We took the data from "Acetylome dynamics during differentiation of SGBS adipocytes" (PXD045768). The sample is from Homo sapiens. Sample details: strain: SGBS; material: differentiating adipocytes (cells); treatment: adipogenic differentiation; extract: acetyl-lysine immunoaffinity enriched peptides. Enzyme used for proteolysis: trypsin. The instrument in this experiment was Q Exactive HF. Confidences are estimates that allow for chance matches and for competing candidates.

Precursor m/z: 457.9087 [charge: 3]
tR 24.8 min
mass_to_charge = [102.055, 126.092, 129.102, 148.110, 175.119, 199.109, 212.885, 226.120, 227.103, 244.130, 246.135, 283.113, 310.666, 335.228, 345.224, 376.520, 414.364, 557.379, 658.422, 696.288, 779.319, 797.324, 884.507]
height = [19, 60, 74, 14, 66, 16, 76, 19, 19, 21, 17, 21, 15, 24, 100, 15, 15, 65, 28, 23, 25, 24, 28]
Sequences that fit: {"EDDKPETVIK[Acetyl]R": "almost certain"}
PTMs: acetylation on K10
Chemical formula: C58H98N16O22
Theoretical neutral mass: 1370.7042 Da
Explained intensity: 60%
Bonds covered: 5 of 10
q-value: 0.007
Protein: GTP:AMP phosphotransferase AK3, mitochondrial (AK3, Q9UIJ7)
Location: 162-172
Species: Homo sapiens
Order not shown by the fragments: E1-K4, P5-E6, V8-I9
Assignments: [(175.119, "y1"), (345.224, "y2"), (557.379, "y4"), (658.422, "y5"), (884.507, "y7"), (696.288, "b6-H2O"), (797.324, "b7-H2O"), (102.055, "a1"), (199.109, "internal-PE-CO"), (227.103, "internal-PE"), (244.130, "internal-DK"), (126.092, "imm. K(ac)-NH3")]